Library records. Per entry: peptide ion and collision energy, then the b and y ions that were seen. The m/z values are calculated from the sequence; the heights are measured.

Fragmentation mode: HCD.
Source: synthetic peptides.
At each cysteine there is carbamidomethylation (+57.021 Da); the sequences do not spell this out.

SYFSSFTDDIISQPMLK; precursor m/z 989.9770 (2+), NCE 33
1728.8513[2] "y15"
1581.7828[11] "y14"
1494.7509[10] "y13"
1407.7189[13] "y12"
1260.6504[28] "y11"
1163.4891[1] "b10"
1159.6028[17] "y10"
1050.4050[2] "b9"
1044.5758[11] "y9"
929.5488[13] "y8"
820.3512[1] "b7"
816.4648[25] "y7"
719.3035[1] "b6"
703.3807[36] "y6"
616.3487[7] "y5"
572.2351[1] "b5"
488.2901[100] "y4"
485.2031[3] "b4"
398.1711[16] "b3"
391.2374[6] "y3"
260.1969[17] "y2"
251.1026[45] "b2"
147.1128[7] "y1"

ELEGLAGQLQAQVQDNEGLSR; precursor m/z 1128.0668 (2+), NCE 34
1713.8514[12] "y16"
1642.8143[42] "y15"
1585.7928[22] "y14"
1457.7343[37] "y13"
1344.6503[43] "y12"
1216.5917[95] "y11"
1145.5546[42] "y10"
1017.4960[65] "y9"
918.4276[66] "y8"
798.3992[12] "b8"
790.3690[43] "y7"
675.3420[100] "y6"
613.3192[11] "b6"
561.2991[13] "y5"
542.2820[10] "b5"
432.2565[68] "y4"
429.1980[21] "b4"
375.2350[6] "y3"
262.1510[30] "y2"
243.1339[34] "b2"
175.1190[43] "y1"

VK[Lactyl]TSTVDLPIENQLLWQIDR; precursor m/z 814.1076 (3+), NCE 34
1524.8169[21] "y12"
1427.7642[10] "y11"
1314.6801[42] "y10"
1185.6375[40] "y9"
1071.5946[22] "y8"
943.5359[58] "y7"
926.5018[2] "y15^2+"
916.4986[19] "b8"
862.4775[2] "b15^2+"
830.4519[81] "y6"
803.4146[32] "b7"
762.9121[7] "y12^2+"
749.3934[5] "b13^2+"
717.3679[100] "y5"
688.3876[7] "b6"
589.3192[11] "b5"
531.2885[45] "y4"
507.2793[10] "b9^2+"
488.2715[4] "b4"
458.7529[4] "b8^2+"
403.2299[21] "y3"
402.2109[3] "b7^2+"
401.2395[25] "b3"
300.1918[40] "b2"
290.1459[18] "y2"
201.1234[8] "b3^2+"
175.1190[45] "y1"